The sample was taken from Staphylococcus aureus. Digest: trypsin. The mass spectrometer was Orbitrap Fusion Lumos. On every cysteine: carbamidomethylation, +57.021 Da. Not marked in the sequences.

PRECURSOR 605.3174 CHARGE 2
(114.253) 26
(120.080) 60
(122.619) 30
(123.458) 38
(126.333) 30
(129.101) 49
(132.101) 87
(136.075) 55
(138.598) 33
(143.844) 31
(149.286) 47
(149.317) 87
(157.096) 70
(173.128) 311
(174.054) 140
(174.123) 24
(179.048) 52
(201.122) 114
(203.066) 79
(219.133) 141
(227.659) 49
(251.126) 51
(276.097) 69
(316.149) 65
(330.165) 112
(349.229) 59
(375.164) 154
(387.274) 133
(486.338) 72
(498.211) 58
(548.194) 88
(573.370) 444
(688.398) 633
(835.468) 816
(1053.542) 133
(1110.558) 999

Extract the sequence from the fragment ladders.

The precursor at m/z 605.3174 with charge 2+ has a neutral mass of 1208.620 Da.

y-ion ladder, read starting at the C-terminus, from H2O plus a proton (19.018):
y ion 387.274: +368.256 = a gap, not read here
y ion 486.338: +99.064 = V
y ion 573.370: +87.032 = S
y ion 688.398: +115.028 = D
y ion 835.468: +147.070 = F
y ion 1053.542: +218.074 = tentatively A + M(+15.99), or M + S, order unknown
y ion 1110.558: +57.016 = G
Step from the final y ion to the whole peptide (MH+): 99.07 = V

b series, reading in from the N-terminus, initial value a proton (1.007):
b ion 157.096: +156.089 = tentatively R, or G + V, order unknown
b ion 375.164: +218.068 = tentatively A + M(+15.99), or M + S, order unknown

Reading, N- to C-terminus: VG{218.068}FDSV{368.256} (unresolved stretches are given as masses).

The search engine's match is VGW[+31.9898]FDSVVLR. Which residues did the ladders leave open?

218.068 = W[+31.9898] (calculated 218.069)
368.256 = VLR (calculated 368.254)
The whole peptide comes to 1208.619 Da, against 1208.620 measured.

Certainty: 0.90
Peak labels: [(120.080, "Imm-F"), (129.101, "a2"), (157.096, "b2"), (203.066, "int. DS"), (276.097, "int. GW[+31.9898]"), (375.164, "b3"), (387.274, "y3"), (486.338, "y4"), (573.370, "y5"), (688.398, "y6"), (835.468, "y7"), (1053.542, "y8"), (1110.558, "y9")]